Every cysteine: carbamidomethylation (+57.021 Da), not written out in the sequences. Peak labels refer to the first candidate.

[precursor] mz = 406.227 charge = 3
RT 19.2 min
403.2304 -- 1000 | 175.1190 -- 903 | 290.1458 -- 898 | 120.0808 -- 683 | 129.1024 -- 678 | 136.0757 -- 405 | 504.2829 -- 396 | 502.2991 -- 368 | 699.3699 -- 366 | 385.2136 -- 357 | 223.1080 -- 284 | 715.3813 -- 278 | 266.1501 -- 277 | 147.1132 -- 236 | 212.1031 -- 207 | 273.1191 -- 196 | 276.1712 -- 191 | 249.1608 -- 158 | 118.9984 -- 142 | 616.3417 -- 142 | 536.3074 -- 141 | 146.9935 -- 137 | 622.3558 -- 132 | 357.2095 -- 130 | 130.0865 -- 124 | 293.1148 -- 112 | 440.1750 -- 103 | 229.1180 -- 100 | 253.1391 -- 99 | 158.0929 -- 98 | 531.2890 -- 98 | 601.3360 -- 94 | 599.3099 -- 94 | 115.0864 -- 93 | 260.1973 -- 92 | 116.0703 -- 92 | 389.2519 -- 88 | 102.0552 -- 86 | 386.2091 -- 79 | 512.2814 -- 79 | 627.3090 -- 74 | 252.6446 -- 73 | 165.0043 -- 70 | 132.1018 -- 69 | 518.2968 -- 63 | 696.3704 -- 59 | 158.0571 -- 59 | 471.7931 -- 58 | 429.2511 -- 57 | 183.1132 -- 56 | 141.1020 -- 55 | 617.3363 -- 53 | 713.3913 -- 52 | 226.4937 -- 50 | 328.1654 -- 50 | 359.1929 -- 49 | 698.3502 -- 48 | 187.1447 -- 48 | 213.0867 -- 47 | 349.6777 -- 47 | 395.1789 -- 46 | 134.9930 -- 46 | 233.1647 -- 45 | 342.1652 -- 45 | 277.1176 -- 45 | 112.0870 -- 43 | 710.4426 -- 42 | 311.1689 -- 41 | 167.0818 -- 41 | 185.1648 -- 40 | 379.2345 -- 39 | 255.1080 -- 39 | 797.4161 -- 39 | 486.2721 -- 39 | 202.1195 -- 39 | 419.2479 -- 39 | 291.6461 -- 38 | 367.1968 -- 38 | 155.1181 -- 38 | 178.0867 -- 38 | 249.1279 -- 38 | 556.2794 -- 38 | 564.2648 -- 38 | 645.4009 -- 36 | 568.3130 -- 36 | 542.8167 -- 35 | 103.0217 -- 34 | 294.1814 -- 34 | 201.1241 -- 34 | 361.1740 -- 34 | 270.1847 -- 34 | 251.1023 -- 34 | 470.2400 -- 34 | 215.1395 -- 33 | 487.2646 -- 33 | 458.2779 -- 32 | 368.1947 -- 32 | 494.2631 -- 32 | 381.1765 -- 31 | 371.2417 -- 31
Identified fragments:
- 112.0870: immonium R-NH3
- 120.0808: immonium F
- 158.0929: y1-NH3
- 175.1190: y1
- 201.1241: LD-CO internal
- 202.1195: y3++
- 212.1031: PN internal
- 213.0867: DP internal
- 229.1180: LD internal
- 252.6446: b4++
- 273.1191: y2-NH3
- 276.1712: b2
- 290.1458: y2
- 311.1689: PNV internal
- 349.6777: b6-NH3++
- 371.2417: b3-H2O
- 389.2519: b3
- 403.2304: y3
- 486.2721: b4-H2O
- 502.2991: y4
- 504.2829: b4
- 599.3099: y5-NH3
- 601.3360: b5
- 616.3417: y5
- 696.3704: y6-NH3
- 698.3502: b6-NH3
- 713.3913: y6
- 715.3813: b6
- 797.4161: b7-NH3
Hits:
1. FKLDPNVIDR: very strong
Mods: none
Taxon: Saccharomyces cerevisiae

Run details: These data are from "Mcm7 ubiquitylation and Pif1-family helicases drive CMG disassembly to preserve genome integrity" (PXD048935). Material from Saccharomyces cerevisiae was analysed. The study asks which proteins partner with the F-box protein Dia2 of the SCF-Dia2 ubiquitin ligase in budding yeast, and which partners depend on the Dia2 TPR domain. Protein A-tagged Dia2 or Dia2∆TPR was immunoprecipitated from S-phase cell extracts. Controls were TAP tag alone and TAP-tagged Sld5 of the CMG helicase. IgG bead immunoprecipitation from S-phase yeast extracts; SDS-PAGE on 4-12% Bis-Tris gels; each lane cut into 40 slices, trypsin digested (GeLC40); LC-MS/MS on Orbitrap Exploris 480; Scaffold analysis. Sample details: strain: W303 background; material: cell extract immunoprecipitate; time: mid S-phase; extract: IgG immunoprecipitation, gel lane cut into 40 slices. Enzymatic digestion was performed using trypsin. Acquired on Orbitrap Exploris 480.